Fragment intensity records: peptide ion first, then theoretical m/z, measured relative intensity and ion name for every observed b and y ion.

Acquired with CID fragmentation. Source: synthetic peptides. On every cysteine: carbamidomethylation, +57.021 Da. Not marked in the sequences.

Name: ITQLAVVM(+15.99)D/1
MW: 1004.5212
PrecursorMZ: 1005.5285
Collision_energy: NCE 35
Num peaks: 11
343.198 3 b3
380.149 5 y3
479.217 9 y4
527.319 19 b5
550.254 16 y5
626.387 95 b6
663.338 14 y6
725.456 96 b7
791.397 10 y7
872.491 100 b8
892.444 5 y8

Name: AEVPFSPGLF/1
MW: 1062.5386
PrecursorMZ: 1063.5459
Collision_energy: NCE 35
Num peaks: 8
433.245 38 y4
520.277 14 y5
631.309 24 b6
728.361 2 b7
764.398 100 y7
785.383 3 b8
863.466 17 y8
898.467 60 b9

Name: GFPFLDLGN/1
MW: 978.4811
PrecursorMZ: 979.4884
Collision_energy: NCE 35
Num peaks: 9
449.218 1 b4
531.277 3 y5
562.302 12 b5
677.329 13 b6
678.346 1 y6
775.398 100 y7
790.413 86 b7
847.435 52 b8
922.467 1 y8

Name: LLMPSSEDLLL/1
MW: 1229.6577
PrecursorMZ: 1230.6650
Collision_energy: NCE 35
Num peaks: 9
455.269 2 b4
542.301 1 b5
629.333 7 b6
758.375 5 b7
873.456 66 y8
986.486 42 b9
1004.497 20 y9
1099.570 100 b10
1117.581 5 y10

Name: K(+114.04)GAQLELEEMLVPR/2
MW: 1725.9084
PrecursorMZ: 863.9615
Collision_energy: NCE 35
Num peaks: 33
272.172 56 y2
300.167 6 b2
371.240 58 y3
427.740 1 b7++
437.229 1 y7++
484.324 24 y4
492.261 4 b8++
499.262 13 b4
556.783 2 b9++
558.292 1 y9++
612.346 30 b5
614.834 2 y10++
615.365 36 y5
678.845 2 b11++
714.382 2 y12++
728.379 2 b12++
741.389 29 b6
742.893 12 y13++
744.407 37 y6
776.906 2 b13++
854.473 24 b7
873.450 35 y7
983.516 19 b8
986.534 54 y8
1112.558 19 b9
1115.577 61 y9
1228.661 43 y10
1243.599 13 b10
1356.719 65 y11
1427.756 15 y12
1455.751 100 b12
1484.778 4 y13
1552.804 2 b13

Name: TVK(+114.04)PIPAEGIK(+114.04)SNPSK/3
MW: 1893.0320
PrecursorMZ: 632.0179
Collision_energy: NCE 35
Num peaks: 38
201.123 2 b2
234.145 1 y2
331.198 8 y3
375.729 1 b6++
387.709 4 y6++
411.248 1 b7++
443.261 39 b3
444.251 10 y7++
445.241 6 y4
472.762 12 y8++
475.769 1 b8++
504.280 3 b9++
532.273 17 y5
537.283 2 y9++
540.314 1 b4
560.822 2 b10++
572.801 1 y10++
621.328 35 y11++
653.398 7 b5
677.870 3 y12++
681.891 5 b11++
725.407 3 b12++
726.396 100 y13++
750.451 3 b6
774.410 21 y6
782.428 4 b13++
821.488 3 b7
830.954 1 b14++
847.465 80 y14++
874.471 3 b15++
887.495 3 y7
944.516 6 y8
950.531 4 b8
1007.552 5 b9
1073.559 2 y9
1120.636 2 b10
1144.596 1 y10
1241.648 4 y11

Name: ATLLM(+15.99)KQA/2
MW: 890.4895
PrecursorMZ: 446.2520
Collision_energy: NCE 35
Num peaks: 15
173.092 14 b2
218.114 5 y2
286.176 10 b3
337.699 12 b6++
346.208 50 y3
360.210 74 y6++
399.260 21 b4
401.728 100 b7++
410.733 19 y7++
493.244 40 y4
546.296 12 b5
606.328 48 y5
674.391 26 b6
719.412 36 y6
802.449 5 b7

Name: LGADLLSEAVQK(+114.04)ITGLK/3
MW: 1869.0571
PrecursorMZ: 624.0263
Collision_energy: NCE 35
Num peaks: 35
242.150 6 b3
260.197 2 y2
317.218 13 y3
357.177 14 b4
387.248 3 y6++
418.266 17 y4
451.277 4 y7++
470.261 17 b5
500.811 13 y8++
531.350 13 y5
536.330 12 y9++
583.345 14 b6
600.851 14 y10++
644.367 57 y11++
670.377 4 b7
700.909 93 y12++
726.906 1 b13++
757.451 57 y13++
773.488 14 y6
777.430 5 b14++
799.420 6 b8
805.941 8 b15++
814.965 35 y14++
850.483 74 y15++
862.483 5 b16++
870.457 19 b9
878.994 100 y16++
901.547 14 y7
969.525 4 b10
1000.615 5 y8
1071.652 3 y9
1097.584 2 b11
1200.695 2 y10
1287.727 2 y11
1553.853 1 b14

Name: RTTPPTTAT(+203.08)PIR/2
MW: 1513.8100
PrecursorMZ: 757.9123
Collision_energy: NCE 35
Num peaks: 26
258.156 3 b2
288.203 2 y2
359.204 17 b3
385.256 16 y3
413.725 5 b8++
456.257 5 b4
481.761 1 y7++
530.288 1 y8++
553.309 4 b5
578.814 20 y9++
614.314 2 b10++
629.338 4 y10++
654.357 5 b6
670.856 3 b11++
679.862 4 y11++
689.383 3 y4
826.442 9 b8
861.468 8 y6
962.515 2 y7
1059.568 5 y8
1130.569 22 b9
1156.621 93 y9
1227.622 2 b10
1257.668 40 y10
1340.706 100 b11
1358.716 82 y11

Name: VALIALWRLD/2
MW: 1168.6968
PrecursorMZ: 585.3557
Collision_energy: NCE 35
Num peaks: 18
247.129 29 y2
284.197 15 b3
387.219 1 y6++
397.281 16 b4
403.230 37 y3
443.761 3 y7++
462.295 100 b8++
468.318 37 b5
500.303 13 y8++
518.837 66 b9++
535.821 18 y9++
702.393 33 y5
767.481 32 b7
773.430 45 y6
886.515 8 y7
923.583 71 b8
999.599 6 y8
1036.667 5 b9

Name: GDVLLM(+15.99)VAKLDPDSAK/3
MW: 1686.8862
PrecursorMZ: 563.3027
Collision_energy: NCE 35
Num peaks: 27
173.056 1 b2
259.134 5 y5++
272.124 12 b3
316.648 1 y6++
385.208 10 b4
420.209 1 y4
437.237 35 y8++
472.756 54 y9++
498.292 8 b5
517.262 79 y5
522.290 3 y10++
528.810 12 b10++
586.323 94 b11++
595.808 10 y11++
632.289 22 y6
634.850 2 b12++
645.328 6 b6
652.350 100 y12++
708.892 82 y13++
744.396 6 b7
745.373 19 y7
758.426 30 y14++
771.398 1 b15++
815.433 27 b8
943.528 10 b9
944.505 8 y9
1171.639 3 b11